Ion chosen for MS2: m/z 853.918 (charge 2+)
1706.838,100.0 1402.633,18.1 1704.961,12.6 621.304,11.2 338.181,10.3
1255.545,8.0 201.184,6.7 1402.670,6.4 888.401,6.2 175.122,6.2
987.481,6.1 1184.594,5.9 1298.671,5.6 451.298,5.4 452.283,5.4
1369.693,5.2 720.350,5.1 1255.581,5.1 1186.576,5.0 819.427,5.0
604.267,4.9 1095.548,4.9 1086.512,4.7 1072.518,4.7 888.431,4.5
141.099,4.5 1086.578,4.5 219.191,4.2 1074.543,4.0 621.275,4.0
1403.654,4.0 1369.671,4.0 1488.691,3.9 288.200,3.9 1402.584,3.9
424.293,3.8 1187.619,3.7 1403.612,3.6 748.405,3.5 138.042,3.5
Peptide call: (+304.21)-FC(+57.02)FEVVPGEYR
Probability correct: 0.99
Modified residues: an iTRAQ 8-plex tag on the N-terminus and carbamidomethylation on C2; Monoisotopic mass: 1705.8441 Da; Matched intensity: 24%; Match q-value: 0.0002; Neutral mass: 1705.821 Da
Fragment matches:
y1 175.12
y2 338.18
a1 424.29
b1 452.28
y5-NH3 604.27
y5 621.30
y7 819.43
b4 888.43
b5 987.48
b6 1086.58
y9 1095.55
y10 1255.58
b9 1369.67

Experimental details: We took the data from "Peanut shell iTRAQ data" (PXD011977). The sample was taken from Arachis hypogaea. Sample details: run type: fraction series; material: shell; extract: high-pH reversed-phase peptide fraction; itraq channels: mixed treatment conditions. Enzymatic digestion was performed using trypsin. MS used: TripleTOF 5600.